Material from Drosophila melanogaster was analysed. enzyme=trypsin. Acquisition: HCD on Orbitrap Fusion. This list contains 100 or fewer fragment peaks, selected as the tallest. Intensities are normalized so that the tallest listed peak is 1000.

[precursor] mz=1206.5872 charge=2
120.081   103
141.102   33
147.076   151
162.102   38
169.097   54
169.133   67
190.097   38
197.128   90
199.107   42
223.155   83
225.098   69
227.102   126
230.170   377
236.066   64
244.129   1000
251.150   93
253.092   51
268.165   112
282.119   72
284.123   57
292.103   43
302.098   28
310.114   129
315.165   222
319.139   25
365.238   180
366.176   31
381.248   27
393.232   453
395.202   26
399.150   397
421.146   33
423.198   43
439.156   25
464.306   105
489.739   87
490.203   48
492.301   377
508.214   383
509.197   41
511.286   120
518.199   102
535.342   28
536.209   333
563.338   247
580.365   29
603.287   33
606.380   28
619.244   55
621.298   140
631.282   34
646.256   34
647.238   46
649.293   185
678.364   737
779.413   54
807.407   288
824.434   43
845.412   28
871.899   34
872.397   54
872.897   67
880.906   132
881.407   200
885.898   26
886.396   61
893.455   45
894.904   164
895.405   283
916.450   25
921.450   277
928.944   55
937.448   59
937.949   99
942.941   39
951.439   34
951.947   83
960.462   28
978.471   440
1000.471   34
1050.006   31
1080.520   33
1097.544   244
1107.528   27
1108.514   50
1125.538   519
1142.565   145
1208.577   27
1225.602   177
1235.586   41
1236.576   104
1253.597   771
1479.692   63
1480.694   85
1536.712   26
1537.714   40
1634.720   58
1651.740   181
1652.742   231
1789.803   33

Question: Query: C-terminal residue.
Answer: Residue: glutamine (Q).

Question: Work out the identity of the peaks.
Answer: y1 (147.076), y2 (244.129), y3 (315.165), y5 (511.286), b1 (393.232), b2 (492.301), b3 (563.338), b4 (678.364), b5 (807.407), b6 (921.450), b7 (978.471), b8 (1125.538), b9 (1253.597), b11 (1479.692), b12 (1536.712), b13 (1651.740), b14++ (894.904), b15++ (951.439), y2-NH3 (227.102), y9-NH3 (916.450), b7-H2O (960.462), b8-H2O (1107.528), b8-NH3 (1108.514), b9-H2O (1235.586), b9-NH3 (1236.576), b13-NH3 (1634.720), b14-H2O++ (885.898), b14-NH3++ (886.396), a1 (365.238), a2 (464.306), a3 (535.342), a5 (779.413), a6 (893.455), a8 (1097.544), a9 (1225.602), int AP-CO (141.102), int AP (169.097), int PV-CO (169.133), int PV (197.128), int HL-CO (223.155), int DH-CO (225.098), int HL (251.150), int DH (253.092), int PVA (268.165), int PEG (284.123), int EGD (302.098), int GDH (310.114), int NGF (319.139), int DHL (366.176), int LPVA (381.248), int PEGD (399.150), int GDHL (423.198), int EGDH (439.156), int PEGDH (536.209), int PEGDHL (649.293), imm. F (120.081), tag ion (230.170), b14++ iso1 (895.405), b11 iso1 (1480.694), b12 iso1 (1537.714), b13 iso1 (1652.742)

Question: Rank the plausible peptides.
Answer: (+229.16)-YVADENGFQPEGDHLPVAPQ
Match confidence: high, 99%

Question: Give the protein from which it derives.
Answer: FI14105p (Cpr49Ag-RA, D4G7G5), residues 124 to 143; number of other genes with the same peptide: 1.

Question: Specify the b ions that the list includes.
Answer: b1, b2, b3, b4, b5, b6, b7, b8, b9, b11, b12, b13, b14 and b15.

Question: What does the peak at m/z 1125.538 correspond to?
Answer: The m/z 1125.538 peak is b8, meaning the first 8 residues (YVADENGF), charge 1+.

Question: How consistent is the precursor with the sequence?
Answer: Error in ppm: +0.1 (calculated m/z 1206.5871).